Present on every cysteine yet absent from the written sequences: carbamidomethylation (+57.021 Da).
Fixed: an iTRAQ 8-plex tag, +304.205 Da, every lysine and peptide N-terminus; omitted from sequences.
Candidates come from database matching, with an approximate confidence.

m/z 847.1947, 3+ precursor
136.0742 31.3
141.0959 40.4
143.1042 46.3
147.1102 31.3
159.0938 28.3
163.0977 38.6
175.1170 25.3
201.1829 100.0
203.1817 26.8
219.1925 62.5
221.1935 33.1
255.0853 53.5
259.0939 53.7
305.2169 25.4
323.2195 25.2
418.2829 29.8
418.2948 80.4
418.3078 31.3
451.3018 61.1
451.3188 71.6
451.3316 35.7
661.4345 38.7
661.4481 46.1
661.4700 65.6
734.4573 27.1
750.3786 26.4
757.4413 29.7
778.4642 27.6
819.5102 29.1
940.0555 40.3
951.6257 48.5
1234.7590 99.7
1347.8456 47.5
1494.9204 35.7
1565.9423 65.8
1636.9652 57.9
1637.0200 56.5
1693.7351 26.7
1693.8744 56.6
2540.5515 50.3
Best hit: TKIPADIFAALEPIK (confidence 0.99)
Chemical formula: C98[13C]21H199N26[15N]3O30
Calculated monoisotopic mass: 2538.5553 Da
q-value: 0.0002
Stretches of unproven order: T1-I3, P4-D6, L11-E12, P13-I14
Fragment ions:
mz,ion
451.3188,y1
661.4481,y3
951.6257,b3
1234.7590,b6
1347.8456,b7
1494.9204,b8
1565.9423,b9
1636.9652,b10
940.0555,b12++

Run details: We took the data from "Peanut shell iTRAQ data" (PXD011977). Sample source (organism): Arachis hypogaea. Conditions of this sample: run type: fraction series; material: shell; extract: high-pH reversed-phase peptide fraction; itraq channels: mixed treatment conditions. The peptides come from proteins digested with trypsin. The instrument was TripleTOF 5600.